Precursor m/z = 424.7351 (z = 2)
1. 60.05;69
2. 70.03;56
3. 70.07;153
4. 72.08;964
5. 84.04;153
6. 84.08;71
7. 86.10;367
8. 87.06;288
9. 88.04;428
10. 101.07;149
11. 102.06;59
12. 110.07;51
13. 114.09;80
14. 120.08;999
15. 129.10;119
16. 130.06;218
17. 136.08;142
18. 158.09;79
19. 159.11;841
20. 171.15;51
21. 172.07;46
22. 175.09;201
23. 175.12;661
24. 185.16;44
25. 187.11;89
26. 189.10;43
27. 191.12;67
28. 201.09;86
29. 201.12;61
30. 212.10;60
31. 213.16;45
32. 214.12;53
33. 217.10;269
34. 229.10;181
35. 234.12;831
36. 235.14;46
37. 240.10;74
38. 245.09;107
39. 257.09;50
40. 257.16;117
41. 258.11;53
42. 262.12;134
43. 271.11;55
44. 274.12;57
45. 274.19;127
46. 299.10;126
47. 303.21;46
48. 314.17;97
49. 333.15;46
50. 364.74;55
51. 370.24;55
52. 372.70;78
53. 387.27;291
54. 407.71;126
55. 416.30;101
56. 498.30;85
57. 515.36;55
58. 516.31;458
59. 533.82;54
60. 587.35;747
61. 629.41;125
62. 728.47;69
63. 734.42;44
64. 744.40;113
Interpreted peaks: y1+ +R at 175.12 | y2+ +V at 274.19 | y3+ +L at 387.27 | y4+ +E at 516.31 | y5+ +A at 587.35 | y6+ +F at 734.42 | b2+ +NF at 262.12 | b3+ +A at 333.15 | y1-NH3+ at 158.09 | y2-NH3+ at 257.16 | y3-NH3+ at 370.24 | y4-H2O+ at 498.30 | b2-NH3+ at 245.09 | a1+ at 87.06 | a2+ at 234.12 | internal LV-CO at 185.16 | internal AE at 201.09 | internal LV at 213.16 | internal AEL at 314.17 | immonium V at 72.08 | immonium E-H2O at 84.04 | immonium L/I at 86.10 | immonium E at 102.06 | immonium F at 120.08
Rank 1: NFAELVR, almost certain
Chemical formula: C38H61N11O11
Monoisotopic mass: 847.4552 Da
Backbone bonds with an ion: 6 of 6
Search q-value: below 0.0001
Protein: Uncharacterized protein (PTTT1_LOCUS40719, A0A8J9SDX5)
Protein's organism: Phaeodactylum tricornutum
Probably mixed in: SVQEVVNVLKR, 3+, precursor 424.25. Ions: b2+ at 187.11 | y2+ at 303.21 | y3+ at 416.30 | y4+ at 515.36 | y5+ at 629.41 | y6+ at 728.47

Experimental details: Origin (species): Phaeodactylum tricornutum. Conditions of this sample: material: cells. The digesting enzyme was trypsin. The instrument used was Q Exactive Plus.